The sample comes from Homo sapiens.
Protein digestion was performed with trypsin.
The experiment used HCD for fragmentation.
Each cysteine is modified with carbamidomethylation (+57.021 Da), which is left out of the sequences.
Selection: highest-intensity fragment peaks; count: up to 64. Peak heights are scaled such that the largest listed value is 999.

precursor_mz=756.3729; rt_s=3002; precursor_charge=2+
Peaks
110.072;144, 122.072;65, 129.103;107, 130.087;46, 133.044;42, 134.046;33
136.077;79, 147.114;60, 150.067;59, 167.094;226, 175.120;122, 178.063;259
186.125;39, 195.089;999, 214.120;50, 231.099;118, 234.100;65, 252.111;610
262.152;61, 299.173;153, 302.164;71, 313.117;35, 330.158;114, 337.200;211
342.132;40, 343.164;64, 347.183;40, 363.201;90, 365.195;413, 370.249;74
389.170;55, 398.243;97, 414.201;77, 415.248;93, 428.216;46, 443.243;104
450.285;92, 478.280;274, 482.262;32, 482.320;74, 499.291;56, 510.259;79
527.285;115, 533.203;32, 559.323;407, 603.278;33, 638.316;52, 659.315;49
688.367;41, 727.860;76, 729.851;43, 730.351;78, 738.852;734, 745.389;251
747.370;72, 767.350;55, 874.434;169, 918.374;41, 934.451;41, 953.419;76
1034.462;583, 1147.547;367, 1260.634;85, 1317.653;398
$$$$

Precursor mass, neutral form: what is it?
By the relation M = (m/z − 1.00728) × 2, M is 1510.731 Da.

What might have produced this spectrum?
GHGLICEGQ[+0.9840]PVTSR
Confidence: 99%
Other contenders: none in contention

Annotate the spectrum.
immonium H 110.072; immonium C(cam) 133.044; a2 167.094; y1 175.120; b2 195.089; b3-H2O 234.100; b3 252.111; y2 262.152; a4 337.200; b4-H2O 347.183; y3 363.201; b4 365.195; a5 450.285; b5 478.280; y5 559.323; b6 638.316; y6 688.367; y13++ 727.860; y7 745.389; p-H2O++ 747.370; b7 767.350; y8 874.434; b9 953.419; y9 1034.462; y10 1147.547; y11 1260.634; y12 1317.653

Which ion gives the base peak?
The ion observed at m/z 195.089 is b2. It represents the first 2 residues (GH), charge 1+.